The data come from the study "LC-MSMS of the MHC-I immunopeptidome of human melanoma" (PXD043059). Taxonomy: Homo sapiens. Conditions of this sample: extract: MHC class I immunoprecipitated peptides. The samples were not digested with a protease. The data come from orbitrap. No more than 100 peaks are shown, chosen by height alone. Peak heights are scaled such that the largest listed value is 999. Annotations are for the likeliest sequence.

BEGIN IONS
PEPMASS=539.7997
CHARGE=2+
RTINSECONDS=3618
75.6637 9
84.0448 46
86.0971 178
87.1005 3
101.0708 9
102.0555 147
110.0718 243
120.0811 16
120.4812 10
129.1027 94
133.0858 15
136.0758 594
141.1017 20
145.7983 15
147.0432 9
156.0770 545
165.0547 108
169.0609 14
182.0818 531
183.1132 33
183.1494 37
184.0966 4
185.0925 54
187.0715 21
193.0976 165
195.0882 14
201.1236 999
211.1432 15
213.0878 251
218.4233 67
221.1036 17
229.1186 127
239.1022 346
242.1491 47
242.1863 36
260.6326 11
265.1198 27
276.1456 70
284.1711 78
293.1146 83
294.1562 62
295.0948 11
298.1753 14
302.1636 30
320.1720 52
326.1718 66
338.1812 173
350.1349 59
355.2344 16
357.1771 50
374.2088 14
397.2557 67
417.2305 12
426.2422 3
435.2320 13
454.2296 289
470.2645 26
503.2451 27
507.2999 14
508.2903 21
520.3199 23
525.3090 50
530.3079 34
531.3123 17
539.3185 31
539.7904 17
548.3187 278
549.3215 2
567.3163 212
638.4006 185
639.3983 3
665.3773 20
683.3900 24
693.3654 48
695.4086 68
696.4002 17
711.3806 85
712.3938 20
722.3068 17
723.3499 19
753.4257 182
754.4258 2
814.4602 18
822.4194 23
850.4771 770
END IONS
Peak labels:
a2: 201.1236
y7: 850.4771
y1: 156.0770
PDIQ internal: 454.2296
PD internal: 213.0878
H immonium: 110.0718
PDIQI internal: 567.3163
y5: 638.4006
y6: 753.4257
L/I immonium: 86.0971
b2: 229.1186
y2: 284.1711
PDIQIK internal: 695.4086
y3: 397.2557
b3: 326.1718
PD-28 internal: 185.0925
y4: 525.3090
DIQ internal: 357.1771
IQ internal: 242.1491
Q-17 immonium: 84.0448
LP-28 internal: 183.1494
IK internal: 242.1863
DIQI internal: 470.2645
y4-17: 508.2903
IQI internal: 355.2344
LP internal: 211.1432
a3: 298.1753
y7-17^2: 417.2305
Q immonium: 101.0708
y5 iso1: 639.3983
L/I immonium iso1: 87.1005
y6 iso1: 754.4258
Hits:
1. DLPDIQIKH - 99%
PTMs: none; Molecular formula: C48H79N13O15; Precursor error: +2.8 ppm; Intensity explained: 57%; Backbone bonds with an ion: 7 of 8; Measured neutral mass: 1077.585 Da; Order not shown by the fragments: D1-L2
Apparently also in the isolation window: HTVPIYEGY (2+), giving y1 182.0818, y2 239.1022, b3 338.1812, b4 435.2320, b5 548.3187, b6 711.3806